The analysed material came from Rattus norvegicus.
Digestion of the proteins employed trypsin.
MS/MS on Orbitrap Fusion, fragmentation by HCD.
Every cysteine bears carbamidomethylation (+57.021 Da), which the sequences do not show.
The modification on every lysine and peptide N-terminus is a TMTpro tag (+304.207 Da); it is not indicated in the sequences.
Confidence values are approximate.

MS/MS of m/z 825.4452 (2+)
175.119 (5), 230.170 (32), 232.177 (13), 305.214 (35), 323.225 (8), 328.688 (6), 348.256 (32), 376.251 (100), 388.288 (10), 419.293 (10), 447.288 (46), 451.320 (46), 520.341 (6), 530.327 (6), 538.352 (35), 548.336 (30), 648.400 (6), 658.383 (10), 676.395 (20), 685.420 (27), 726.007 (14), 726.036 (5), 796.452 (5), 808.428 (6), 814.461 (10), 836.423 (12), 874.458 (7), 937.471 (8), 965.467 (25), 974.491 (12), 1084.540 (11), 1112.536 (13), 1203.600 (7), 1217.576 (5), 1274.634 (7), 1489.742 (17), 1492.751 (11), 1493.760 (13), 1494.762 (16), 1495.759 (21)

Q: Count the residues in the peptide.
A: It has 9 residues.

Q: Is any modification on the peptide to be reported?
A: No, nothing to report.

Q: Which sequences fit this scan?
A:
1) AATQCEFSK [99%]

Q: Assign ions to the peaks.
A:
m/z 376.251: b1
m/z 451.320: y1
m/z 447.288: b2
m/z 305.214: intact tag
m/z 538.352: y2
m/z 348.256: a1
m/z 548.336: b3
m/z 685.420: y3
m/z 965.467: b6
m/z 676.395: b4
m/z 1112.536: b7
m/z 974.491: y5
m/z 836.423: b5
m/z 1084.540: y6-H2O
m/z 658.383: b4-H2O
m/z 419.293: a2
m/z 814.461: y4
m/z 937.471: a6
m/z 1274.634: y8
m/z 1203.600: y7
m/z 520.341: a3
m/z 648.400: a4
m/z 530.327: b3-H2O
m/z 808.428: a5
m/z 796.452: y4-H2O

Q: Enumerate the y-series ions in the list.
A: y1, y2, y3, y4, y5, y7 and y8.

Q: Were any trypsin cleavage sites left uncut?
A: No.

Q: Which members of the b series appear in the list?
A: b1, b2, b3, b4, b5, b6 and b7.

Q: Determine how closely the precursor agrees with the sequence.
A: The m/z calculates to 825.4443, so the error is +1.1 ppm.